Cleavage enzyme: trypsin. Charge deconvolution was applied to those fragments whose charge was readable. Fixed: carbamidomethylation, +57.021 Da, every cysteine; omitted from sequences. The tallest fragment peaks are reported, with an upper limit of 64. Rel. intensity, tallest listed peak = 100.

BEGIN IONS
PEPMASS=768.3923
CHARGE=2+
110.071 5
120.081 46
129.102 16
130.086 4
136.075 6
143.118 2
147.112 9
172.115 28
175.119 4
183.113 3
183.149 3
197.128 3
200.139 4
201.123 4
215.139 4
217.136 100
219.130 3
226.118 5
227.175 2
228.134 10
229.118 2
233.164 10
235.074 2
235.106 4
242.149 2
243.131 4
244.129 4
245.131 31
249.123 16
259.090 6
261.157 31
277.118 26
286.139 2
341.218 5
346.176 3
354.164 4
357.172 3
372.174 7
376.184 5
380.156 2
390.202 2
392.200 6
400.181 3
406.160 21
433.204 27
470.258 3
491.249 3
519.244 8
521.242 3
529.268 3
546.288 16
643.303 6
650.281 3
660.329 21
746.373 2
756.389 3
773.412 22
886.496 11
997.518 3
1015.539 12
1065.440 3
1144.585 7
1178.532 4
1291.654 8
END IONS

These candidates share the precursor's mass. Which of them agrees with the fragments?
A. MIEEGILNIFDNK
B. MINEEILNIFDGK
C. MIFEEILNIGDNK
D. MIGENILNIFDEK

Option: C; peptide: MIFEEILNIGDNK. Matched fragment ions of the b and y series: 5 for A, 3 for B, 15 for C and 3 for D.

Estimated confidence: confident
Explained peaks: {"217.136": "a_2", "120.081": "imm(F)", "261.157": "y_2", "245.131": "b_2", "433.204": "y_4", "277.118": "internal FE", "773.412": "y_7", "406.160": "internal FEE", "660.329": "y_6", "249.123": "internal FE-CO", "546.288": "y_5", "129.102": "y_1-H2O", "1015.539": "y_9", "886.496": "y_8", "228.134": "internal LN", "147.112": "y_1", "1291.654": "y_11", "519.244": "internal IFEE", "1144.585": "y_10", "372.174": "internal EEI", "643.303": "y_6-NH3", "259.090": "internal EE", "392.200": "b_3", "341.218": "internal ILN", "376.184": "y_3", "130.086": "y_1-NH3", "244.129": "y_2-NH3", "200.139": "internal LN-CO", "354.164": "internal EEI-H2O", "650.281": "b_5", "400.181": "internal NIGD", "470.258": "internal EILN", "521.242": "b_4", "529.268": "y_5-NH3", "756.389": "y_7-NH3", "390.202": "internal IFE", "227.175": "internal IL", "286.139": "internal IGD"}